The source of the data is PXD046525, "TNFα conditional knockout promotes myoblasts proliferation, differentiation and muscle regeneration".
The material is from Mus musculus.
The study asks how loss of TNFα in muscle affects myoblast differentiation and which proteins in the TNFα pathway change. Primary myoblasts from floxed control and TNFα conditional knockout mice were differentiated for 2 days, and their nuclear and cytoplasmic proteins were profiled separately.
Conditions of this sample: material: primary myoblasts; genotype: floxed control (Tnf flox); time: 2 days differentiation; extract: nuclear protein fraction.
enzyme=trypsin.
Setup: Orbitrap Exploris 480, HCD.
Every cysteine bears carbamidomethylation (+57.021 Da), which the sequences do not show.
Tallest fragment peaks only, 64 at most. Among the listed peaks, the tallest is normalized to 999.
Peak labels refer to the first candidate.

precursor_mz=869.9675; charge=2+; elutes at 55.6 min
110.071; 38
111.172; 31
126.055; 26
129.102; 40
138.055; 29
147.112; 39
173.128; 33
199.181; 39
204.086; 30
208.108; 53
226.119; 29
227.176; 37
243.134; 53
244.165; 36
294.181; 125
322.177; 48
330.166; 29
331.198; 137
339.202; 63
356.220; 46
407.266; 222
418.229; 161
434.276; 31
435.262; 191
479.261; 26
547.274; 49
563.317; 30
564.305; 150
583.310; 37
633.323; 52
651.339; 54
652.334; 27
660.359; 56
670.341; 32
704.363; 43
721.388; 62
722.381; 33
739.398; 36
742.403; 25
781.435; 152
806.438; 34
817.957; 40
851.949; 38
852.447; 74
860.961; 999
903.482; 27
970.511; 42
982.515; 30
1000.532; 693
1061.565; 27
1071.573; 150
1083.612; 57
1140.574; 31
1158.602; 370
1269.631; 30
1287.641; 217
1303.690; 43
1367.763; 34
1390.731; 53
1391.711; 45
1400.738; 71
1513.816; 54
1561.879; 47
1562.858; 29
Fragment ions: 147.112 is y1, 331.198 is y3, 418.229 is y4, 547.274 is y5, 660.359 is y6, 903.482 is y9, 1000.532 is y10, 1071.573 is y11, 1158.602 is y12, 1287.641 is y13, 1400.738 is y14, 1513.816 is y15, 226.119 is b2, 339.202 is b3, 739.398 is b7, 129.102 is y1-H2O, 742.403 is y7-NH3, 982.515 is y10-H2O, 1269.631 is y13-H2O, 208.108 is b2-H2O, 322.177 is b3-NH3, 434.276 is b4-H2O, 435.262 is b4-NH3, 563.317 is b5-H2O, 564.305 is b5-NH3, 651.339 is b6-NH3, 721.388 is b7-H2O, 722.381 is b7-NH3, 1061.565 is b11-H2O, 1303.690 is b13-H2O, 1390.731 is b14-H2O, 1391.711 is b14-NH3, 860.961 is precursor-H2O(2+), 199.181 is int. LL-CO, 227.176 is int. LL, 243.134 is int. LE, 330.166 is int. LES, 356.220 is int. LLE, 583.310 is int. PGSVLE
Proposed peptide: QPLLESAPGSVLESPSK (confidence 99%)
PTMs: none
Elemental formula: C76H127N19O27
Theoretical neutral mass: 1737.9149 Da
Cleavages seen: 12 of 16
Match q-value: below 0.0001
Precursor neutral mass: 1737.920 Da
Residues the ladder does not order: Q1-P2, G9-V11, P15-S16